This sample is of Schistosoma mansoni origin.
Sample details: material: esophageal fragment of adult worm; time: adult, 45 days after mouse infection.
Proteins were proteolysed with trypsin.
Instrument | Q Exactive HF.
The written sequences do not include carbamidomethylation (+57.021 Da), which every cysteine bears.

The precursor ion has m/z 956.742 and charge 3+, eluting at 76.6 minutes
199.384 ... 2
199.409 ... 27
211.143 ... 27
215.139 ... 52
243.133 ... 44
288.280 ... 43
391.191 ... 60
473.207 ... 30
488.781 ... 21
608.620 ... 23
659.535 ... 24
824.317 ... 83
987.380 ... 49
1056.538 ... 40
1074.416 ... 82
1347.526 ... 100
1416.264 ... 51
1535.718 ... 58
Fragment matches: 391.191 y3 +TDR, 824.317 y7, 987.380 y8 +Y, 1074.416 y9 +S, 1347.526 y11 +CL, 243.133 b2 +EI, 215.139 a2, 211.143 int. PL, 473.207 int. DPLM[+15.9949]
Top candidate: EIIWGYEDPLM[+15.9949]SACLSYGTCDTDR, probability 90%
Modified residues: oxidation on M11
Intensity explained: 65%
Bond coverage: 6 of 23
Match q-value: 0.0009
Measured neutral mass: 2867.204 Da